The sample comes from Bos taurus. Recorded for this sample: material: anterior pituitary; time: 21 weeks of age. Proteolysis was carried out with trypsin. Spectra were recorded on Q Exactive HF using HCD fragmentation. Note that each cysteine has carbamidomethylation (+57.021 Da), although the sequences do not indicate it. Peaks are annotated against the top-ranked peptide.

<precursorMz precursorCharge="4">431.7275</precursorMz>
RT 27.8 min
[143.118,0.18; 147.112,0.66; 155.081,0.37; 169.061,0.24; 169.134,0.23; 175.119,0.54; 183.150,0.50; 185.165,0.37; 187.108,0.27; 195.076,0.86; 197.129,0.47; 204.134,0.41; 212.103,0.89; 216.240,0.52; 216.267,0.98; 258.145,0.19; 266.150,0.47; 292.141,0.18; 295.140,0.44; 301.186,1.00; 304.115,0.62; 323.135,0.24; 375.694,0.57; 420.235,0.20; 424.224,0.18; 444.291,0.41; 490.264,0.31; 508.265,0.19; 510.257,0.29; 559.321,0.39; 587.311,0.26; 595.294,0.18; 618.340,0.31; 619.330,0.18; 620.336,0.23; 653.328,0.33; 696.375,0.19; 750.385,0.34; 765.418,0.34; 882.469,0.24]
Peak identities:
175.119: y1
444.291: y4
559.321: y5
696.375: y6
882.469: y8
587.311: y11++
424.224: y12+++
169.061: b2-H2O
323.135: b4-H2O
Leading candidate: EGGPLPPGHSVHDGVLR
P(correct): 90%
Modified residues: none
Error: +0.4 ppm
Matched intensity: 17%
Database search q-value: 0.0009
Source protein: Basement membrane-specific heparan sulfate proteoglycan core protein (HSPG2, A0AAA9TDR0)
Organism: Bos taurus
Order not shown by the fragments: E1-L5, P7-H9, S10-V11, G14-L16